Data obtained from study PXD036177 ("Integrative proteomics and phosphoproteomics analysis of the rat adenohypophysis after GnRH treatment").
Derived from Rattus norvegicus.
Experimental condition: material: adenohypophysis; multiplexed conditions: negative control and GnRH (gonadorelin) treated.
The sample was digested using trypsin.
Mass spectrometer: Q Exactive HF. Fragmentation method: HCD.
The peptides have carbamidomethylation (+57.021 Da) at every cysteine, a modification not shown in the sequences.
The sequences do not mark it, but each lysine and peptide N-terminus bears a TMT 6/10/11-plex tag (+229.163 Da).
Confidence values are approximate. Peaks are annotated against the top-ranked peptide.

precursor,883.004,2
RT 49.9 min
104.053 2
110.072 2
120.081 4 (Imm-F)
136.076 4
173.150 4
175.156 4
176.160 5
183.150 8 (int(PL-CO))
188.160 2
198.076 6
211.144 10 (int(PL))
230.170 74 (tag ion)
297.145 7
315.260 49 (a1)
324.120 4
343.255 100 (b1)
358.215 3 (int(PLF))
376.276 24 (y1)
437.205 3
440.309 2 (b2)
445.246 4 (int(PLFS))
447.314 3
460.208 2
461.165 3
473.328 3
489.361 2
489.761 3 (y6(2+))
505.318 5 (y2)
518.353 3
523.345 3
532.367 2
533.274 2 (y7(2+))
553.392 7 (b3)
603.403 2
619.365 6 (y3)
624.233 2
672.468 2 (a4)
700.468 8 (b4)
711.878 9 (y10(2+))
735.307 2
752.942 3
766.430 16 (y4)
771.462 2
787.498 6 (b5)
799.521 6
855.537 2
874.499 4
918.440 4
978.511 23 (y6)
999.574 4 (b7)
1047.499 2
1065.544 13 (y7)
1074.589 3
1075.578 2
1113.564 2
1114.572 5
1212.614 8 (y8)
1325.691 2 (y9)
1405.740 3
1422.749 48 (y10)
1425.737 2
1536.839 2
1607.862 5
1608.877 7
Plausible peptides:
- IPLFSPDFNEK, probability 0.99
PTMs: only the fixed ones; Calculated monoisotopic mass: 1763.9864 Da; Matched intensity: 78%; Source protein: Zinc phosphodiesterase ELAC protein 2 (Elac2, Q8CGS5); Stretches of unproven order: P6-D7